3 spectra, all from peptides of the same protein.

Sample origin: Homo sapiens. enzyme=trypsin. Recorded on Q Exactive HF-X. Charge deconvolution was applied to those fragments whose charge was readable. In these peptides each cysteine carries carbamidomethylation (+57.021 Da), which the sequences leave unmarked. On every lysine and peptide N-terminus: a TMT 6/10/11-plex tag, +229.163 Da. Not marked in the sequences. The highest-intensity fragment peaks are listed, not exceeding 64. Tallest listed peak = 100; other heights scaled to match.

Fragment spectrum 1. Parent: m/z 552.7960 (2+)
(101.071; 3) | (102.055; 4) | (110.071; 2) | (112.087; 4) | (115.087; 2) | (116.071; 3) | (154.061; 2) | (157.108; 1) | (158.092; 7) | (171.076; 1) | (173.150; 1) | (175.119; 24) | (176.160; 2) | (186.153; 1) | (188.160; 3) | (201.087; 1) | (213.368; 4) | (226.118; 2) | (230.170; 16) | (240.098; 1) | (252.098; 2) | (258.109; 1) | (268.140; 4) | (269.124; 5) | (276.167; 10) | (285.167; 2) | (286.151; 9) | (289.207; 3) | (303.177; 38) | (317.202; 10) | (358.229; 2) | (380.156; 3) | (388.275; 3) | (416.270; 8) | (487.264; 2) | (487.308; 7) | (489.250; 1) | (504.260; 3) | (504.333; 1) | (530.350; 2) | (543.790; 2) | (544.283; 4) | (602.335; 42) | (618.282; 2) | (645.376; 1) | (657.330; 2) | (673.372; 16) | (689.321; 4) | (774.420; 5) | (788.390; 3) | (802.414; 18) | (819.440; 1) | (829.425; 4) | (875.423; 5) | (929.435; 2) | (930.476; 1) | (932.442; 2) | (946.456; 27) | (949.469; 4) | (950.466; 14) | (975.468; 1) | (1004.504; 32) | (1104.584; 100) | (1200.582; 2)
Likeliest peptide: SVADAEQR
Est. probability: 0.99
Fragment ions: 101.071 -> imm(Q) | 102.055 -> imm(E) | 112.087 -> imm(R-17) | 157.108 -> y1-18 | 158.092 -> y1-17 | 175.119 -> y1 | 201.087 -> internal AE | 230.170 -> cleaved tag | 240.098 -> internal EQ-18 | 258.109 -> internal EQ | 285.167 -> y2-18 | 286.151 -> y2-17 | 289.207 -> a1 | 303.177 -> y2 | 317.202 -> b1 | 388.275 -> a2 | 416.270 -> b2 | 487.308 -> b3 | 543.790 -> p-18^2+ | 544.283 -> p-17^2+ | 602.335 -> b4 | 618.282 -> y5 | 645.376 -> a5 | 673.372 -> b5 | 689.321 -> y6 | 774.420 -> a6 | 788.390 -> y7 | 802.414 -> b6 | 930.476 -> b7 | 1104.584 -> p

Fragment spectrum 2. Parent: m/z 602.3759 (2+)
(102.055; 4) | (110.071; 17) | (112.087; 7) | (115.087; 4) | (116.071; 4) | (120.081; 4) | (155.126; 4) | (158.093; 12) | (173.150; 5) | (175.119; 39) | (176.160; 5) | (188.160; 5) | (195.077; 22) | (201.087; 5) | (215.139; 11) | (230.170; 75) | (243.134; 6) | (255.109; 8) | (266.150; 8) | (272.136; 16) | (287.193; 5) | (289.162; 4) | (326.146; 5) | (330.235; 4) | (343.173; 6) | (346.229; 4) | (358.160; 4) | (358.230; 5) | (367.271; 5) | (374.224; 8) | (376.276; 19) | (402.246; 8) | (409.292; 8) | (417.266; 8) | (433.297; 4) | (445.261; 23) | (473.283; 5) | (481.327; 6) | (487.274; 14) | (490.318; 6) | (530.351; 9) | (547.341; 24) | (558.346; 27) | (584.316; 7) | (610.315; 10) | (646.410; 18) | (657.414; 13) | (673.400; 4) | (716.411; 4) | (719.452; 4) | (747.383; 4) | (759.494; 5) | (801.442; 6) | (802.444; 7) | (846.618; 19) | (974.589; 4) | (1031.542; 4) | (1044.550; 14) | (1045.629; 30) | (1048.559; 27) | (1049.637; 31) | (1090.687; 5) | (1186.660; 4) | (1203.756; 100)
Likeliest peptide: GSAIVGGGK
Est. probability: 0.99
Fragment ions: 230.170 -> cleaved tag | 287.193 -> b1 | 346.229 -> a2 | 374.224 -> b2 | 376.276 -> y1 | 417.266 -> a3 | 433.297 -> y2 | 445.261 -> b3 | 490.318 -> y3 | 530.351 -> a4 | 547.341 -> y4 | 558.346 -> b4 | 646.410 -> y5 | 657.414 -> b5 | 759.494 -> y6

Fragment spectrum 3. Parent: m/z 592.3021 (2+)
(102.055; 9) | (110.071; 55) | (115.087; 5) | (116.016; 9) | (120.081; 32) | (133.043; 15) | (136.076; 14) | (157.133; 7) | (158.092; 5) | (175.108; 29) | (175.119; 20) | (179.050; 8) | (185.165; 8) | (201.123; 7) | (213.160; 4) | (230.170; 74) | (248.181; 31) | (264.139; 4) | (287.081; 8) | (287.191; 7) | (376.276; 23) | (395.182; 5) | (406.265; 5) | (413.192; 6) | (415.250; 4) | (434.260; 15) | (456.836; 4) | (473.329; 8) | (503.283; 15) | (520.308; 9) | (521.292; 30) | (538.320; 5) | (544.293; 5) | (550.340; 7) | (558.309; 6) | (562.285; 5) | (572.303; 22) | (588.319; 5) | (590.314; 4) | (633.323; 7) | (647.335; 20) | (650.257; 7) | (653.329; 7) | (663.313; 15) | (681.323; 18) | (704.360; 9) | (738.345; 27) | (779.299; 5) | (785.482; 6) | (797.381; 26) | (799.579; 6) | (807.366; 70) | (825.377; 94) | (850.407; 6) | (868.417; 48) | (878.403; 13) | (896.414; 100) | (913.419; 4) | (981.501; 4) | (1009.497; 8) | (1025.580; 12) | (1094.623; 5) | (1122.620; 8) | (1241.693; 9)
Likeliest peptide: GFSCGSAIVG
Est. probability: 0.99
Fragment ions: 120.081 -> imm(F) | 133.043 -> imm(C(cam)) | 175.108 -> y2 | 185.165 -> internal IV-28 | 213.160 -> internal IV | 230.170 -> cleaved tag | 287.191 -> b1 | 406.265 -> a2 | 434.260 -> b2 | 503.283 -> y6 | 521.292 -> b3 | 653.329 -> a4 | 663.313 -> y7 | 681.323 -> b4 | 738.345 -> b5 | 797.381 -> a6 | 807.366 -> b6-18 | 825.377 -> b6 | 868.417 -> a7 | 878.403 -> b7-18 | 896.414 -> b7 | 981.501 -> a8 | 1009.497 -> b8

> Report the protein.
Keratin, type II cytoskeletal 4 (KRT4, P19013).

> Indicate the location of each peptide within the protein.
GFSCGSAIVG (14-23), GSAIVGGGK (18-26), SVADAEQR (382-389).

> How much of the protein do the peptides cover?
They account for 21 of the protein's 520 residues (4%).